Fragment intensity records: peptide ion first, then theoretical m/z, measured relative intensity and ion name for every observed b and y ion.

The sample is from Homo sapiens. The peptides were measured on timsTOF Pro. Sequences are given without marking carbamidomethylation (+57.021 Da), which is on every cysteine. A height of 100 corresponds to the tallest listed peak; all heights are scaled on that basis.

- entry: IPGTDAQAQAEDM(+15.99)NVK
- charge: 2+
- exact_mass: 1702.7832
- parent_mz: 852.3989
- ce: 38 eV
#m/z (Th)  Rel. Int.  Annotation
507.2596  100  y4+
369.2133  91  b4+
953.4687  87  b10+
484.2402  83  b5+
1149.5205  76  y10+
822.3662  73  y7+
882.4316  69  b9+
950.4247  69  y8+
555.2773  66  b6+
683.3359  66  b7+
754.3730  63  b8+
1082.5112  61  b11+
1197.5382  39  b12+
1220.5576  37  y11+
360.2242  36  y3+
1493.6537  31  y14+
751.3291  30  y6+
1021.4619  17  y9+

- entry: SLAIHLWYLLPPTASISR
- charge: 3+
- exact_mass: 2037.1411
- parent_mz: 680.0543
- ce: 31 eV
#m/z (Th)  Rel. Int.  Annotation
414.7323  100  y8++
828.4574  54  y8+
366.2060  43  y7++
731.4046  41  y7+
984.5302  39  b8+
522.3035  26  b5+
1054.6255  25  y10+
533.3042  24  y5+
821.4669  20  b7+
941.5414  20  y9+
549.3107  19  b9++
634.3519  18  y6+
1210.6982  18  b10+
635.3875  15  b6+
702.3877  14  y12++
827.4592  9  y14++
471.2744  9  y9++
1097.6143  8  b9+
919.5198  7  y16++
1404.8038  4  b12+
462.2671  3  y4+

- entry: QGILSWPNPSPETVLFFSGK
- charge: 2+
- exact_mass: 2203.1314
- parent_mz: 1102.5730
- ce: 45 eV
#m/z (Th)  Rel. Int.  Annotation
412.2554  100  b4+
299.1714  72  b3+
685.3668  72  b6+
499.2875  39  b5+
1519.7792  31  y14+
585.3031  25  y5+
797.4556  12  y7+

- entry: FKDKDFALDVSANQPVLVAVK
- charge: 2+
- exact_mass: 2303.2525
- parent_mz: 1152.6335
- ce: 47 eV
#m/z (Th)  Rel. Int.  Annotation
276.1707  100  b2+
1179.6045  54  b10+
1080.5360  47  b9+
725.4920  39  y7+
634.3195  38  b5+
1125.6626  32  y11+
416.2867  31  y4+
529.3708  30  y5+
965.5091  10  b8+

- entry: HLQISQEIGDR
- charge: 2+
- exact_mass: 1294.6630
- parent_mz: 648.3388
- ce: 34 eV
#m/z (Th)  Rel. Int.  Annotation
1045.5272  100  y9+
492.2929  94  b4+
251.1503  93  b2+
917.4687  76  y8+
1158.6113  70  y10+
804.3846  68  y7+
949.5101  57  b8+
379.2088  51  b3+
589.2940  41  y5+
717.3526  29  y6+
460.2514  15  y4+

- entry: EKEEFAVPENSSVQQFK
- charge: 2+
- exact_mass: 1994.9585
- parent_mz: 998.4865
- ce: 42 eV
#m/z (Th)  Rel. Int.  Annotation
833.4039  100  b7+
387.1874  59  b3+
1163.5691  48  y10+
516.2300  32  b4+
937.4738  25  y8+
258.1448  24  b2+
663.2985  23  b5+
1446.6747  21  b13+
550.2984  20  y4+
734.3356  20  b6+
1262.6376  20  y11+
1333.6747  19  y12+
649.3668  17  y5+
930.4567  15  b8+
1260.5742  15  b11+
823.4308  15  y7+
736.3988  14  y6+
1059.4993  13  b9+
294.1812  8  y2+
1066.5164  8  y9+
422.2398  7  y3+
1480.7430  4  y13+

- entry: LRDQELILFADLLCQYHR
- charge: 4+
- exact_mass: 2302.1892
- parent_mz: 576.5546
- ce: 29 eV
#m/z (Th)  Rel. Int.  Annotation
755.4046  100  b6+
642.3206  64  b5+
385.2194  46  b3+
513.2780  45  b4+
774.9032  44  y12++
312.1779  43  y2+
438.7109  42  y6++
763.3304  42  y5+
661.8192  40  y10++
491.2900  40  b8++
588.2849  40  y9++
714.3983  39  b12++
475.2412  37  y3+
270.1924  36  b2+
989.4985  34  y7+
868.4887  32  b7+
718.3612  29  y11++
495.2529  28  y7++
603.2997  25  y4+
1314.7052  25  b11+
876.4145  24  y6+
552.7664  19  y8++
1175.5626  15  y9+
1104.5255  13  y8+
981.5728  12  b8+

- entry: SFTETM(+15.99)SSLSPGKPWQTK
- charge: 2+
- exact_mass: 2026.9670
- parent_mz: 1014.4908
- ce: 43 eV
#m/z (Th)  Rel. Int.  Annotation
659.3511  100  y5+
376.2191  66  y3+
844.4676  65  y7+
713.2811  56  b6+
566.2457  55  b5+
465.1980  49  b4+
1087.4612  48  b10+
941.5203  43  y8+
1028.5524  41  y9+
1315.7004  38  y12+
562.2984  37  y4+
1466.6832  30  b14+
1000.4292  27  b9+
1228.6685  24  y11+
887.3452  13  b8+

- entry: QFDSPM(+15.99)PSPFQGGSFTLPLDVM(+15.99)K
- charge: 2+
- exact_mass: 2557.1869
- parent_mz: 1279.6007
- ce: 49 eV
#m/z (Th)  Rel. Int.  Annotation
718.3804  100  y6+
1280.6555  74  y12+
508.2436  66  y4+
575.2460  66  b5+
906.3662  51  b8+
294.1482  48  y2+
722.2814  46  b6+
831.4645  37  y7+
1278.5459  32  b11+
1166.6125  31  y10+
478.1932  29  b4+
621.3276  21  y5+
932.5121  19  y8+

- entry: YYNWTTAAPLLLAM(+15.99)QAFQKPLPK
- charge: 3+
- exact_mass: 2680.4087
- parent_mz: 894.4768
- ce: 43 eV
#m/z (Th)  Rel. Int.  Annotation
441.1768  100  b3+
971.4258  73  b8+
891.5209  72  y16++
602.3314  66  y10++
750.9340  61  y13++
637.8499  59  y11++
244.1656  57  y2+
454.3024  56  y4+
1028.0872  56  y19++
856.0024  48  y15++
582.3973  43  y5+
1259.6799  42  y22++
1274.6925  42  y11+
327.1339  41  b2+
829.3516  41  b6+
1203.6554  40  y10+
1178.1483  40  y21++
1056.6200  39  y9+
927.0395  38  y17++
857.5244  37  y7+
710.4559  35  y6+
627.2562  33  b4+
807.4760  32  y14++
977.5634  31  y18++
1387.7766  30  y12+
928.5615  24  y8+
1294.6466  22  b11+
1121.1268  20  y20++
694.3920  19  y12++
728.3038  8  b5+

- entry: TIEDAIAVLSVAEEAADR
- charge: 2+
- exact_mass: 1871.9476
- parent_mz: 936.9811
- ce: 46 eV
#m/z (Th)  Rel. Int.  Annotation
761.3424  100  y7+
530.2457  67  b5+
215.1390  61  b2+
813.4352  60  b8+
860.4108  52  y8+
344.1816  50  b3+
561.2627  49  y5+
947.4429  47  y9+
1060.5270  45  y10+
432.2201  43  y4+
714.3668  41  b7+
643.3297  38  b6+
1230.6324  38  y12+
690.3053  34  y6+
926.5193  30  b9+
459.2086  27  b4+
361.1830  24  y3+
1343.7166  24  y13+
1159.5953  17  y11+

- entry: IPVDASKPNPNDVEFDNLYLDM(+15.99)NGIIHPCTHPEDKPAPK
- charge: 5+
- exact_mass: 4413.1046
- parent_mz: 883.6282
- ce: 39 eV
#m/z (Th)  Rel. Int.  Annotation
926.9392  100  b17++
1143.5540  80  y20++
688.8350  52  y12++
757.3644  48  y13++
540.3504  46  y5+
813.9065  45  y14++
211.1441  41  b2+
624.8146  41  b12++
412.2554  38  y4+
1225.0856  38  y21++
738.8701  35  b14++
441.2400  35  y8++
496.2766  35  b5+
869.9178  33  b16++
1376.6627  31  y12+
955.9807  30  y17++
784.4199  29  y7+
983.4813  29  b18++
674.3488  28  b13++
870.4485  28  y15++
244.1656  27  y2+
310.2125  27  b3+
567.3011  27  b11++
583.3086  26  b6+
1121.5549  25  b20++
1279.6100  21  y11+
1396.1626  19  y24++
655.3774  18  y6+
1029.4984  17  y18++
1252.5862  16  b22++
1338.1183  15  b24++
425.2395  14  b4+
1019.5520  13  b10+
1338.6490  13  y23++
711.4036  13  b7+
881.4727  12  y8+
808.4564  7  b8+
1018.5316  6  y9+
1087.0118  6  y19++
922.4993  5  b9+